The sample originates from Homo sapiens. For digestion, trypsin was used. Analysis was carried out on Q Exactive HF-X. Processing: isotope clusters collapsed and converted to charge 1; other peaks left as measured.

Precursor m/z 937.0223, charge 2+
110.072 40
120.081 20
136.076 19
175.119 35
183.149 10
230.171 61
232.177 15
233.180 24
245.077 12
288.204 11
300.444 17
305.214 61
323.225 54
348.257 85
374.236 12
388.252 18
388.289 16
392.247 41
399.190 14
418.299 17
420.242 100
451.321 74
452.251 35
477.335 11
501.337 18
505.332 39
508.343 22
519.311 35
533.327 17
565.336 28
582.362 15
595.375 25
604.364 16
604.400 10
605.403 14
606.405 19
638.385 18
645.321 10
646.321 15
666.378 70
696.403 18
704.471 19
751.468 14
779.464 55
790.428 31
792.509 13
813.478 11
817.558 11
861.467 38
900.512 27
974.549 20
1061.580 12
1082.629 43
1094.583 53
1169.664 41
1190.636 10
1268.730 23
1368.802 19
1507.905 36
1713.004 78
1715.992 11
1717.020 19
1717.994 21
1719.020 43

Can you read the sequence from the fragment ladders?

The precursor's neutral mass is 1872.030 Da, given m/z 937.0223 and charge 2+.

y series (read from the C-terminus; start 19.018, water plus a proton):
y1 451.321: +432.303 = K(+304.21)
y2 582.362: +131.041 = M
y3 696.403: +114.041 = N
y? 1094.583: +398.180 = an unresolved gap
Delta mass, final y ion to intact peptide (MH+): 778.45 = an unresolved gap

Starting from a proton (1.007), the b series reads from the N-terminus:
b1 420.242: +419.235 = D with the terminal +304.21
b2 519.311: +99.069 = V
b3 666.378: +147.067 = F
b4 779.464: +113.086 = L/I

These singly charged ions give only part of the sequence: [+304.2071]-DVFL<gap 398.180>NMK[+304.2071]. L stands for leucine or isoleucine, which have the same mass.

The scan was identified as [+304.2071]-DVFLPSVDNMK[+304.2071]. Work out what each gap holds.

Gap 398.180 -> PSVD (398.180)
Whole peptide: calculated 1872.031 Da, measured 1872.030.

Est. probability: 99%
Fragment ions: 120.081: immonium F; 305.214: cleaved tag; 392.247: a1; 399.190: internal PSVD; 420.242: b1; 451.321: y1; 519.311: b2; 565.336: y2-NH3; 582.362: y2; 638.385: a3; 666.378: b3; 696.403: y3; 751.468: a4; 779.464: b4; 1094.583: y7; 1190.636: y8-NH3